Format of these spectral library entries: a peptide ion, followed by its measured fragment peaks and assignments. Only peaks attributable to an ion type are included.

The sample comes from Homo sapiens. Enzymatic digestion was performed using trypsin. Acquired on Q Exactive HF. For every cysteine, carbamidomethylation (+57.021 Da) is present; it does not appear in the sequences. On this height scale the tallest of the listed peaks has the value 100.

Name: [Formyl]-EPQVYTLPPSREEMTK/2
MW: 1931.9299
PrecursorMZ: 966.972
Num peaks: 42
136.076 6 imm(Y)
147.113 8 y1
226.118 31 int(PQ)
237.087 2 b2-H2O
248.160 7 y2
255.097 5 b2
325.184 4 int(PQV)
355.161 2 a3
364.185 2 int(VYT)
365.144 4 b3-H2O
379.201 3 y3
383.155 62 b3
454.227 10 a4
464.214 2 b4-H2O
465.201 2 b4-NH3
482.223 63 b4
508.243 2 y4
537.763 3 y9++
645.284 10 b5
696.327 2 int(PPSREE)
726.356 3 y12++
728.322 17 b6-H2O
746.336 7 b6
841.406 5 b7-H2O
880.423 2 y7
888.447 2 y15++
888.949 3 y15++ 13C
957.964 2 prec-H2O++
958.469 2 prec-H2O++ 13C
959.455 2 y8-H2O
977.469 6 y8
1056.512 6 y9-H2O
1057.508 7 y9-NH3
1074.522 100 y9
1187.604 13 y10
1288.652 19 y11
1433.695 2 y12-H2O
1434.688 2 y12-NH3
1451.715 23 y12
1550.791 5 y13
1554.738 3 b13
1685.769 3 b14
Confidence in the match: 90%